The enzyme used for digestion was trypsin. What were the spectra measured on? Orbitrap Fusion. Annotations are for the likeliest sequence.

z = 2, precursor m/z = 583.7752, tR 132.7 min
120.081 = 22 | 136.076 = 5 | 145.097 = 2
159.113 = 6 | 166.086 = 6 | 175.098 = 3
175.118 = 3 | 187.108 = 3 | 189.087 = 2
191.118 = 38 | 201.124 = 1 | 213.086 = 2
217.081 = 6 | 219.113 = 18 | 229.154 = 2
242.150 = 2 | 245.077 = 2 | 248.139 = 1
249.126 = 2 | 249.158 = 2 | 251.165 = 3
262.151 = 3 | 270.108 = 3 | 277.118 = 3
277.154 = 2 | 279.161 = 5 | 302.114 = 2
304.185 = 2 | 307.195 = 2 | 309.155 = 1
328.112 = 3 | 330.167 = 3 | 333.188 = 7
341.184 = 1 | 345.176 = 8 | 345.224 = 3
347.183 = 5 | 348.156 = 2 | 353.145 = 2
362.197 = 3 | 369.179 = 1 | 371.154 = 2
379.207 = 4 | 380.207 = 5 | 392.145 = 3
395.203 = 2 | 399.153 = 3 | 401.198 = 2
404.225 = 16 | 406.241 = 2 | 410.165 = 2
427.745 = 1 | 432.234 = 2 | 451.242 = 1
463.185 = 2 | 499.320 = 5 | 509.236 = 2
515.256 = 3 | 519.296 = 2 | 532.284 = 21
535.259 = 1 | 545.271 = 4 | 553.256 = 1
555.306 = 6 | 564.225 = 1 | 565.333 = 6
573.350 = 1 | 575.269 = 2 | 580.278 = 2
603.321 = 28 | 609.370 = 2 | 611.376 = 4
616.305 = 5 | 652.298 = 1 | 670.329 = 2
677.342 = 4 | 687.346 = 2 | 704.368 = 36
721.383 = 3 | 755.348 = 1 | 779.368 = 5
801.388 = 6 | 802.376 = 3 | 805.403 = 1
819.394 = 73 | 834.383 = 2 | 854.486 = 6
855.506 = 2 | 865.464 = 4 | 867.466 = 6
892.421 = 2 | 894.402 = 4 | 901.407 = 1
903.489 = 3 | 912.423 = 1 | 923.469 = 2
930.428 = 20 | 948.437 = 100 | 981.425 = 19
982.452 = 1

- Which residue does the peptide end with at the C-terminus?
  Arginine [R].

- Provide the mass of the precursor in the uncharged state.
  The expression (m/z − 1.00728) × 2 evaluates to 1165.536 Da.

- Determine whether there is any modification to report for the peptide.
  No, there is none to report.

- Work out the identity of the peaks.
  120.081 Imm-F | 175.118 y1 | 189.087 int. DT-28 | 191.118 a2 | 217.081 int. DT | 219.113 b2 | 245.077 int. ED | 249.126 int. FE-28 | 262.151 y2 | 277.118 int. FE | 333.188 y3 | 348.156 b3 | 392.145 int. FED | 401.198 y8-18^2 | 404.225 y4 | 463.185 b4 | 515.256 y5-17 | 532.284 y5 | 564.225 b5 | 603.321 y6 | 687.346 y7-17 | 704.368 y7 | 801.388 y8-18 | 819.394 y8 | 930.428 y9-18 | 948.437 y9

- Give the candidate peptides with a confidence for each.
  AFEDTAQAASR
Reliability: 0.99
Other possibilities: none

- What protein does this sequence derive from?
  O-acetylhomoserine aminocarboxypropyltransferase (APY09_04090, A0A0V8RZL9), residues 37 to 47 (not unique: other genes encoding it, 1).

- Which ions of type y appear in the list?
  y1, y2, y3, y4, y5, y6, y7, y8 and y9.

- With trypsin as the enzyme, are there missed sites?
  Zero.